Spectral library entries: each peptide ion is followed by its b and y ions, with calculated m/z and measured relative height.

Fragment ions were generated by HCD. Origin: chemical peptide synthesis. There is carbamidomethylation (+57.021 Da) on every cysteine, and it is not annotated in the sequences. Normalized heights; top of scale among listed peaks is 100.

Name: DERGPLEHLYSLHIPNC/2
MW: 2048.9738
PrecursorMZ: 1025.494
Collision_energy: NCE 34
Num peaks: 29
179.048 10 y1
293.091 26 y2
390.144 100 y3
401.178 4 b3
458.199 2 b4
467.723 18 b8^2
503.228 12 y4
524.265 23 b9^2
605.796 19 b10^2
627.308 1 y10^2
649.312 33 b11^2
668.336 3 b6
705.854 11 b12^2
753.371 1 y6
774.384 40 b13^2
797.379 14 b7
830.926 9 b14^2
840.403 1 y7
934.438 7 b8
936.474 1 b16^2
967.981 1 y16^2
1003.467 2 y8
1047.522 8 b9
1210.585 6 b10
1253.609 1 y10
1297.617 5 b11
1410.701 28 b12
1547.760 18 b13
1660.844 13 b14

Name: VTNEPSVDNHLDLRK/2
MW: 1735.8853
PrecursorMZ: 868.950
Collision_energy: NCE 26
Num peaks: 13
416.298 54 y3
444.209 40 b4
531.325 17 y4
647.349 100 y11^2
711.870 11 y12^2
768.892 35 y13^2
781.468 14 y6
819.416 23 y14^2
895.511 24 y7
1010.538 20 y8
1196.638 14 y10
1293.691 76 y11
1321.602 34 b12

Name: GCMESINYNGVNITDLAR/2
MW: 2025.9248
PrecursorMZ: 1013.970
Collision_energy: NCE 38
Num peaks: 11
175.119 77 y1
218.059 100 b2
246.156 14 y2
359.240 99 y3
474.267 11 y4
575.315 40 y5
802.442 37 y7
958.532 69 y9
1072.575 47 y10
1235.638 46 y11
1349.681 72 y12

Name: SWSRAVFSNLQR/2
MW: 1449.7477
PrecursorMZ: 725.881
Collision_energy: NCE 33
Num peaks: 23
175.119 100 y1
274.119 54 b2
303.178 16 y2
361.151 5 b3
416.262 6 y3
517.252 29 b4
518.254 10 b9^2
530.305 10 y4
545.809 4 y9^2
574.796 6 b10^2
588.289 10 b5
589.325 19 y10^2
617.337 28 y5
682.365 9 y11^2
687.357 32 b6
764.405 68 y6
834.426 25 b7
863.473 50 y7
921.458 14 b8
934.510 71 y8
1035.501 56 b9
1148.585 30 b10
1276.643 46 b11

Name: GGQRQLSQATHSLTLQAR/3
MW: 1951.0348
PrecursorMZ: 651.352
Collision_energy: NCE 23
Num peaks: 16
175.119 10 y1
463.264 60 y8^2
463.744 11 b9^2
487.299 12 y4
514.268 10 b10^2
549.307 13 y10^2
582.797 84 b11^2
588.346 38 y5
626.313 65 b12^2
682.855 38 b13^2
701.430 46 y6
733.379 14 b14^2
788.462 100 y7
855.443 13 b8
925.521 26 y8
1027.528 39 b10